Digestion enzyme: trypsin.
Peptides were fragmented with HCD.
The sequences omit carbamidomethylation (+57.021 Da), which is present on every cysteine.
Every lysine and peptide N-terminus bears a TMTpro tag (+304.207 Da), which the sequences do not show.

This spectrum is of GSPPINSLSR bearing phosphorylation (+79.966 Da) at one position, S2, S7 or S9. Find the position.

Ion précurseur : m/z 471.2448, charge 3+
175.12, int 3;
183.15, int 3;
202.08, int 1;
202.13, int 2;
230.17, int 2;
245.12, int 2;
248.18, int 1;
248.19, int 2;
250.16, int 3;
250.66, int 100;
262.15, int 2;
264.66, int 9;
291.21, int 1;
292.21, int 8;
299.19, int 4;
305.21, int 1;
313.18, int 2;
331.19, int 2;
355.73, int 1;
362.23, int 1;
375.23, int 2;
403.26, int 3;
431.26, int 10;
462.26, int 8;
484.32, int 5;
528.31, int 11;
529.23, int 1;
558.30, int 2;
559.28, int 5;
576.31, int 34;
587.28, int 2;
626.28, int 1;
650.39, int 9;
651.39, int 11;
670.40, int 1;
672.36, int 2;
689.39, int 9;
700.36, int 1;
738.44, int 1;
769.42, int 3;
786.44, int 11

Take y5 at 576.31, y6 at 689.39 and y7 at 786.44: this evidence fits S2 and not S7. The evidence from y5 at 576.31, y6 at 689.39 and y7 at 786.44 fits S2 and not S9. Modification site S2, peptide GS(+79.97)PPINSLSR.

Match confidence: 0.99
Fragment matches: y5 (576.31), b3-98 (528.31), y7 (786.44), b2-98 (431.26), y6 (689.39), y4 (462.26), y5-17 (559.28), y1 (175.12), y7-17 (769.42), y5-18 (558.30), y3 (375.23), y2 (262.15), y2-17 (245.12), y6-17 (672.36), whole tag (305.21), b5-98 (738.44), b2 (529.23), b1 (362.23), b3 (626.28)